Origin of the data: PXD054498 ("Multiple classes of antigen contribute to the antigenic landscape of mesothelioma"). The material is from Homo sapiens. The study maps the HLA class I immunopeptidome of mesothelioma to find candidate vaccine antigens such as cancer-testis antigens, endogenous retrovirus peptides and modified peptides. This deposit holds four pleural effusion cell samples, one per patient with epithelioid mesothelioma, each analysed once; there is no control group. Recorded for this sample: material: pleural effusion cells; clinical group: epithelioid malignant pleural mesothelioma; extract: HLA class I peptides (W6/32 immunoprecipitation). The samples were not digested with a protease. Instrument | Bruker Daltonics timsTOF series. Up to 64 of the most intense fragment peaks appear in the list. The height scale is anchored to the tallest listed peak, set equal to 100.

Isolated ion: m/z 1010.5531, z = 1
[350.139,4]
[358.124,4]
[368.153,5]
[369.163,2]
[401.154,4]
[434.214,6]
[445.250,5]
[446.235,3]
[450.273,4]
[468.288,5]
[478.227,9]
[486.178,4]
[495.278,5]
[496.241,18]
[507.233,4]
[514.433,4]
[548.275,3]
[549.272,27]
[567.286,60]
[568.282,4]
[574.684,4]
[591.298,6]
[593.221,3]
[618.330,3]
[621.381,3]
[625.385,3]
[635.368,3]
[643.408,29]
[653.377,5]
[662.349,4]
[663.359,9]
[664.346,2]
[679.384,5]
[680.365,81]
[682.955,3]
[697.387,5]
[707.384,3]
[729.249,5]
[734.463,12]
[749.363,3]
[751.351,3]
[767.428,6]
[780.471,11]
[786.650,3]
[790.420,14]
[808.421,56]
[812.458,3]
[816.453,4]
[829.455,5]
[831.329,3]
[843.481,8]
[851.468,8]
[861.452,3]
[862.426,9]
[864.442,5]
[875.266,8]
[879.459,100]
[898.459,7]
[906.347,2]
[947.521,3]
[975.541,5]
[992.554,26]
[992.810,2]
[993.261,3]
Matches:
1. ETHKAIQAL, probability 0.99
PTMs: none; Molecular formula: C44H75N13O14; Theoretical neutral mass: 1009.5556 Da; Precursor mass error: -9.7 ppm; Backbone bonds with an ion: 7 of 8; Protein: Poly(U)-binding-splicing factor PUF60 (PUF60, Q9UHX1); Position in protein: 524-532; Taxon: Homo sapiens; Observed mass: 1009.546 Da; Order not shown by the fragments: E1-T2
Peak labels: [(368.153, "b3"), (369.163, "b3 M+1"), (450.273, "int(HKAI)"), (496.241, "b4"), (549.272, "b5-18"), (567.286, "b5"), (568.282, "b5 M+1"), (643.408, "y6"), (662.349, "b6-18"), (680.365, "b6"), (780.471, "y7"), (790.420, "b7-18"), (808.421, "b7"), (851.468, "a8"), (861.452, "b8-18"), (862.426, "b8-17"), (879.459, "b8"), (992.554, "prec-18")]